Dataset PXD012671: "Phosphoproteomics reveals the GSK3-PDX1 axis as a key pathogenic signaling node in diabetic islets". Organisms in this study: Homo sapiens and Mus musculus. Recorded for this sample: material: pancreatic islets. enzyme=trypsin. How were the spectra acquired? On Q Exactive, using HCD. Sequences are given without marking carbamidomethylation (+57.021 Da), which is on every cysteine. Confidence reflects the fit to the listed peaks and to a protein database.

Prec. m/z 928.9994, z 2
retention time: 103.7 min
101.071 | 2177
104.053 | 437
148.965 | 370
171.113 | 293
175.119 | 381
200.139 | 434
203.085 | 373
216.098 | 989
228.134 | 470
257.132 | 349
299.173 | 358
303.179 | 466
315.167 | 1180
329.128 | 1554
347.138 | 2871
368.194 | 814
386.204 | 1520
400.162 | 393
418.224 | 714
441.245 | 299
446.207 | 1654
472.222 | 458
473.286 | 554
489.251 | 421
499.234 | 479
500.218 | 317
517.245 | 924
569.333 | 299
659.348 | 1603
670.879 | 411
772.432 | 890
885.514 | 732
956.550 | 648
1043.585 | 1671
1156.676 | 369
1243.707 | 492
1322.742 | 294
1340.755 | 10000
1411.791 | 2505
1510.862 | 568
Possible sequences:
1. MSQVAPSLSALIGEAVGAR	very strong, 99%
Mods: none
Molecular formula: C79H137N23O26S
Mass error: +0.9 ppm
Share of listed intensity explained: 91%
Precursor neutral mass: 1855.984 Da
Order not fixed by the main ion series: M1-Q3, G13-E14, A15-V16, G17-A18
Fragment annotation: 101.071 [Imm-Q], 104.053 [Imm-M], 171.113 [internal VA], 175.119 [y1], 200.139 [internal QV-CO], 216.098 [internal SQ], 228.134 [internal QV], 299.173 [internal QVA], 303.179 [y3], 315.167 [internal SQV], 329.128 [b3-H2O], 347.138 [b3], 386.204 [internal SQVA], 446.207 [b4], 473.286 [y5], 489.251 [a5], 499.234 [b5-H2O], 500.218 [b5-NH3], 517.245 [b5], 569.333 [internal PSLSAL], 659.348 [y7], 670.879 [y14^2+], 772.432 [y8], 885.514 [y9], 956.550 [y10], 1043.585 [y11], 1156.676 [y12], 1243.707 [y13], 1322.742 [y14-H2O], 1340.755 [y14], 1411.791 [y15], 1510.862 [y16]